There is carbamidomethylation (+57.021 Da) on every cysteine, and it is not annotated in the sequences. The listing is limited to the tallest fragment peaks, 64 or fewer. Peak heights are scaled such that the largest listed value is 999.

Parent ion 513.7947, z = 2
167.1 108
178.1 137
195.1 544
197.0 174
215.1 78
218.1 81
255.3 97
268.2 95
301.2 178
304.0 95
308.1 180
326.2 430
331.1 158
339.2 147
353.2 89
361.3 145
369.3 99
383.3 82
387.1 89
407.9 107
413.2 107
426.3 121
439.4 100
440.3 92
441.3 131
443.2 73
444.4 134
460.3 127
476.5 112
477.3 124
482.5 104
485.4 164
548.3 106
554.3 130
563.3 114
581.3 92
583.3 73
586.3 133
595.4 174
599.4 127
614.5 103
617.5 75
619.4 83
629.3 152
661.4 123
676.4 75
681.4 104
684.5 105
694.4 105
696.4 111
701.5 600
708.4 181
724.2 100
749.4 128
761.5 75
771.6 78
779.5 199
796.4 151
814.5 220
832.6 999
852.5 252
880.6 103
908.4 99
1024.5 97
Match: GHMSVALIAK
Match probability: 99%
Mods: none | Chemical formula: C45H79N13O12S | Monoisotopic mass: 1025.5692 Da | Intensity explained: 41% | Bonds covered: 8 of 9 | Neutral mass: 1025.575 Da | Residues the ladder does not order: V5-A6
Fragment assignments: 218.1 is y2, 444.4 is y4, 614.5 is y6, 701.5 is y7, 832.6 is y8, 485.4 is y9²⁺, 195.1 is b2, 326.2 is b3, 413.2 is b4, 583.3 is b6, 696.4 is b7, 880.6 is b9, 814.5 is y8-H2O, 308.1 is b3-H2O, 167.1 is a2

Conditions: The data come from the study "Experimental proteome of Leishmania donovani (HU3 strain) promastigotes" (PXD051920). Organism of origin: Leishmania donovani. Sample conditions: strain: HU3; material: promastigote cells; time: mid-logarithmic growth phase; medium: RPMI with 10% fetal bovine serum and hemin. Digestion enzyme: trypsin. MS/MS acquired on LTQ Orbitrap Velos. Expect fragment mass errors of up to 0.5 m/z.